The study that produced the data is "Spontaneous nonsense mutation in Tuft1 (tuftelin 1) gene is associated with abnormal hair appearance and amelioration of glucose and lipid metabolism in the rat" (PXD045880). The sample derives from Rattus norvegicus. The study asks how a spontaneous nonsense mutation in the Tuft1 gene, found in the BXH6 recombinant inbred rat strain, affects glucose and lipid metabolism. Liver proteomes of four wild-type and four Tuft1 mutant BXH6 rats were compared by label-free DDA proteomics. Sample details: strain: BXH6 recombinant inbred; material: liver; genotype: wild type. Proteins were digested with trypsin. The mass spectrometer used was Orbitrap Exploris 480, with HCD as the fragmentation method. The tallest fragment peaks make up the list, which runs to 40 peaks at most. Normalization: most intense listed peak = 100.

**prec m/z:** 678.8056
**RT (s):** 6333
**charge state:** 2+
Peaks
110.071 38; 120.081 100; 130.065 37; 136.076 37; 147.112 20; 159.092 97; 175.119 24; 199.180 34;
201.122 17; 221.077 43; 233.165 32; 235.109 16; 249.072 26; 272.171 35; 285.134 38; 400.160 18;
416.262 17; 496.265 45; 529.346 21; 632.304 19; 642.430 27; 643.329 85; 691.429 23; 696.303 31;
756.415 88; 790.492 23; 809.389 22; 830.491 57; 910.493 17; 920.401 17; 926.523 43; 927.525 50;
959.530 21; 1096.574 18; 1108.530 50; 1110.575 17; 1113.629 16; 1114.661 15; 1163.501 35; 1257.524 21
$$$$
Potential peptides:
  VC(+45.99)C(+45.99)EGMLIQLR: confident, 99%
Modifications: methylthio (MMTS) blocking on C2 and methylthio (MMTS) blocking on C3
Elemental formula: C54H97N15O15S5
Theoretical neutral mass: 1355.5892 Da
Intensity explained: 22%
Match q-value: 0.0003
Protein match: PAT complex subunit CCDC47 (Ccdc47, Q5U2X6)
Protein's organism: Rattus norvegicus
Precursor neutral mass: 1355.597 Da
Order not fixed by the main ion series: G5-M6, Q9-L10
Assigned peaks: 175.119 [y1] | 416.262 [y3] | 529.346 [y4] | 642.430 [y5] | 830.491 [y7] | 959.530 [y8] | 1108.530 [y9] | 1257.524 [y10] | 249.072 [b2] | 221.077 [a2]
Likely also present: FHDFLGDSWGILFSHPR, charge 3, m/z 677.67; its peaks: 272.171 [y2] | 285.134 [b2] | 400.160 [b3] | 496.265 [y4] | 643.329 [y5] | 756.415 [y6] | 926.523 [y8]